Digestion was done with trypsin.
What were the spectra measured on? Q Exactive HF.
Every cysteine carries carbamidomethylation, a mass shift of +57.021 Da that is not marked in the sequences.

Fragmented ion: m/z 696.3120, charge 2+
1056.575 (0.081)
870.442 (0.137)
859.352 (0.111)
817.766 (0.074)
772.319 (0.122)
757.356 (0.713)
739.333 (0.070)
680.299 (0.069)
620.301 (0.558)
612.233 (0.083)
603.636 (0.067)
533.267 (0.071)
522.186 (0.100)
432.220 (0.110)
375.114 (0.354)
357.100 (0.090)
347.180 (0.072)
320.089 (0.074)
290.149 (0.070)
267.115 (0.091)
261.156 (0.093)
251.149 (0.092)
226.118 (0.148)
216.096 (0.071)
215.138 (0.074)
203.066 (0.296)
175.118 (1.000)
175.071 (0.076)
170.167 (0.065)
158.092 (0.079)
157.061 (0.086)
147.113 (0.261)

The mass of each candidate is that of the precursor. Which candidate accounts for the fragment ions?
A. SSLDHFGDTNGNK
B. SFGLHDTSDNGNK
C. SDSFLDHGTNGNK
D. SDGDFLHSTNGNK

Answer: D

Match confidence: 99%
Interpreted peaks: y1+ at 147.113, a2+ at 175.071, b2+ at 203.066, internal TN at 216.096, internal LH at 251.149, y2+ at 261.156, b4-H2O+ at 357.100, b4+ at 375.114, y4+ at 432.220, b5+ at 522.186, y5+ at 533.267, y6+ at 620.301, y7+ at 757.356, b7+ at 772.319, b8+ at 859.352, y8+ at 870.442